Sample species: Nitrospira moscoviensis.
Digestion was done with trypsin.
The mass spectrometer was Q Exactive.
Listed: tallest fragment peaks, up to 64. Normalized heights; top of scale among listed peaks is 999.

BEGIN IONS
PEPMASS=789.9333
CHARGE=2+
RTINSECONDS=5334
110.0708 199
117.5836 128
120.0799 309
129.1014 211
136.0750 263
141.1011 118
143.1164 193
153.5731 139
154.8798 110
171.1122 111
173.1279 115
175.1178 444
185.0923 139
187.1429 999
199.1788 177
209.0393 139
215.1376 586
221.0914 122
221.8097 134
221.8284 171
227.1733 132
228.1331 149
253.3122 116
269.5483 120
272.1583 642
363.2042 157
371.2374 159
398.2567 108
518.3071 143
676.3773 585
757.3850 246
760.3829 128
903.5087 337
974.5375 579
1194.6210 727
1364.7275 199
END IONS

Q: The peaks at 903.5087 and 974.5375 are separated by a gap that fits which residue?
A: The interval measures 71.0288 and matches alanine (A), residue mass 71.0371.

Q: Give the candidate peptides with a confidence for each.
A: TLGLGYANLGTVLMR [confident, 99%]

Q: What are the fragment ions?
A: y1 +R (175.12); y4 +VLM (518.31); y6 +GT (676.38); y8 +NL (903.51); y9 +A (974.54); y11 +GY (1194.62); y13 +GL (1364.73); b2 +TL (215.14); b3 +G (272.16); a2 (187.14); LG-CO internal (143.12); LG internal (171.11); GY internal (221.09); NL internal (228.13); Y immonium (136.08)

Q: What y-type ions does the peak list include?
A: y1, y4, y6, y8, y9, y11 and y13.